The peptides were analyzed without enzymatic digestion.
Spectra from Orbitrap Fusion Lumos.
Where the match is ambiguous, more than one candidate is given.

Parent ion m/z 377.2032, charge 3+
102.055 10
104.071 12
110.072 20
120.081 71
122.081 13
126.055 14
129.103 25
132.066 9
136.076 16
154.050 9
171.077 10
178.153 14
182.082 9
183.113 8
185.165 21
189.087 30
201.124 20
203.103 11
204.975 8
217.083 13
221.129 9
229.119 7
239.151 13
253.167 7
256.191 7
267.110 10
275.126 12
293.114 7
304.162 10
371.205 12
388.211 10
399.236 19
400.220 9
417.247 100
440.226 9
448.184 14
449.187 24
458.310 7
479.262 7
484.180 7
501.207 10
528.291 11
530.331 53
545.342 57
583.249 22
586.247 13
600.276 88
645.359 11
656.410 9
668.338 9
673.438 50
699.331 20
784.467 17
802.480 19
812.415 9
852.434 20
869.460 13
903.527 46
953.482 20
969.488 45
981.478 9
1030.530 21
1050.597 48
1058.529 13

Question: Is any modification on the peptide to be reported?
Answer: No, there is none to report.

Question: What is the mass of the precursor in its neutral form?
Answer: Taking the proton mass 1.00728 off the m/z and then multiplying by 3 gives 1128.588 Da.

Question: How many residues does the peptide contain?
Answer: 9 residues in total.

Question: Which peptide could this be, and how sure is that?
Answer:
1. VRDNDIREL: very strong

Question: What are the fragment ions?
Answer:
m/z 102.055: imm E
m/z 120.081: b2-NH3++
m/z 239.151: b2-NH3
m/z 371.205: b3
m/z 399.236: y3-H2O
m/z 400.220: y3-NH3
m/z 417.247: y3
m/z 501.207: internal RDND
m/z 530.331: y4
m/z 583.249: b5-NH3
m/z 600.276: b5
m/z 645.359: y5
m/z 852.434: b7-NH3
m/z 869.460: b7
m/z 981.478: b8-NH3
m/z 1030.530: y8

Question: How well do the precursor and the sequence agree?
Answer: The m/z should be 377.2035 in theory, so the error is -0.9 ppm.